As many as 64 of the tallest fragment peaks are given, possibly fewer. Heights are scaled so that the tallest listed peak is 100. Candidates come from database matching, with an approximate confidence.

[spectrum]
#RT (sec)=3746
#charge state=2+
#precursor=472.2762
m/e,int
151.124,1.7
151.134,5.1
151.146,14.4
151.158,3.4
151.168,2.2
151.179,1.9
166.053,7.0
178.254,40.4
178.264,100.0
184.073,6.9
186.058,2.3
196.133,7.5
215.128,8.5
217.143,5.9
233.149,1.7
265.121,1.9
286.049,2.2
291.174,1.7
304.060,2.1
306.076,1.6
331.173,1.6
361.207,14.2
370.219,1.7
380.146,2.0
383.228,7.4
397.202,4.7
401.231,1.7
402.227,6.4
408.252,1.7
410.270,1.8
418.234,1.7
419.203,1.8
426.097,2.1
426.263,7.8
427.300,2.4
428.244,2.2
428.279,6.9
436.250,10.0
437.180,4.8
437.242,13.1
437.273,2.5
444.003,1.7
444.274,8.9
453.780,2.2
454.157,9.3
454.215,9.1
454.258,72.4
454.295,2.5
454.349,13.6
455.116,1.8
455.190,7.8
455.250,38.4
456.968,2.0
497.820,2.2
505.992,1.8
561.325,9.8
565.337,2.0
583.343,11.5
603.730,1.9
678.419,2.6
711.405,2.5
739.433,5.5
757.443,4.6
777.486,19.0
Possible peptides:
1. SVPVSLQTL (fairly high, 90%)
Monoisotopic mass: 942.5386 Da
Precursor error: -0.8 ppm
Intensity explained: 11%
Bonds covered: 4 of 8
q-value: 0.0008
Precursor neutral mass: 942.538 Da
Explained peaks:
y2: 233.149
y3: 361.207
b4: 383.228
y5: 561.325
b6-H2O: 565.337
b6: 583.343
b7: 711.405
y7-H2O: 739.433
y7: 757.443

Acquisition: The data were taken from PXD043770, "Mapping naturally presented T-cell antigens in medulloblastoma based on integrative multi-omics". Sample source (organism): Homo sapiens. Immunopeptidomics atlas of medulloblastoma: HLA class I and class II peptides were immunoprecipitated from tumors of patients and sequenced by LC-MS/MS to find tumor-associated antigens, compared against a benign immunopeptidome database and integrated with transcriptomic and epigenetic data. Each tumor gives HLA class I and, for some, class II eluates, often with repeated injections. Prep note: protease digestion skipped. Spectra were recorded on Orbitrap Fusion Lumos using CID fragmentation.